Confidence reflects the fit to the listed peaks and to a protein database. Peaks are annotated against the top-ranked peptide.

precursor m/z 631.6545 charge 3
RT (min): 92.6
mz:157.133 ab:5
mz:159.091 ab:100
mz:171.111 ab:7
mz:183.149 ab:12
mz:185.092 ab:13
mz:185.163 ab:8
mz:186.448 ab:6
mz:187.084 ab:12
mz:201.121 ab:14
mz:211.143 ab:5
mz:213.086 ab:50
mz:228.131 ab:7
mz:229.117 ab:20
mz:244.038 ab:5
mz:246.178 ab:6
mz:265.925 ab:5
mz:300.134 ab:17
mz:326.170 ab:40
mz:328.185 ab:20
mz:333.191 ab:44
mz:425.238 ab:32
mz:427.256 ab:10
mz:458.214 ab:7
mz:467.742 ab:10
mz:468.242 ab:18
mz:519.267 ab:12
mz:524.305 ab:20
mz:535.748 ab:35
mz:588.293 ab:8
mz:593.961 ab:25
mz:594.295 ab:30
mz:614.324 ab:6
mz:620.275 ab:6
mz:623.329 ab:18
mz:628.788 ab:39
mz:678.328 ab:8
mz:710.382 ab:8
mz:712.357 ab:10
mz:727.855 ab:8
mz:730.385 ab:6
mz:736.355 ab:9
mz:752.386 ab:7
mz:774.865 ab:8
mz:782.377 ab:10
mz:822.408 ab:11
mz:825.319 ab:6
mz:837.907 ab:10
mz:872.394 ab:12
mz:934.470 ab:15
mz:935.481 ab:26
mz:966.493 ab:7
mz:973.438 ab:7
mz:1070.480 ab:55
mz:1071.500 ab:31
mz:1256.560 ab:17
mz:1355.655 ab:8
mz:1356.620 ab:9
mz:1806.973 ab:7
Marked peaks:
y2	246.178
y6	712.357
y7	872.394
y8	973.438
y9	1070.480
y9^2+	535.748
y10	1256.560
y10^2+	628.788
y11	1355.655
y11^2+	678.328
y12^2+	727.855
y15^3+	593.961
b2	211.143
b3	326.170
b13^2+	774.865
y10-17^2+	620.275
a2	183.149
internal DIV	328.185
internal PDIV	425.238
internal DIVV	427.256
internal PDIVV	524.305
internal PDIVVW	710.382
immonium W	159.091
y15^3+ isotope	594.295
Candidate: IPDIVVWPTC[Carbamidomethyl]HDDVVK
Assignment confidence: 0.99
Modifications: carbamidomethylation on C10
Elemental formula: C86H133N21O25S
Share of listed intensity explained: 54%
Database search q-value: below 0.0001
Organism: Cricetulus griseus
Observed mass: 1891.942 Da
Order taken from the database: H11-D13, V15-K16

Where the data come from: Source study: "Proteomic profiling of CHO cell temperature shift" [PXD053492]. The sample was sourced from Cricetulus griseus. The study asks how lowering culture temperature changes the proteome of a monoclonal antibody-producing CHO-K1 cell line. Shake-flask cultures were grown at 37 °C, and after 48 h some flasks were shifted to 31 °C while the others stayed at 37 °C. Cells were sampled for label-free LC-MS/MS proteomics. Experimental condition: strain: CHO-K1 (monoclonal antibody producing); material: cells; medium: SFM-II; treatment: temperature shift to 31 °C. Protein cleavage by trypsin. Spectra from Orbitrap Eclipse, fragmentation method HCD.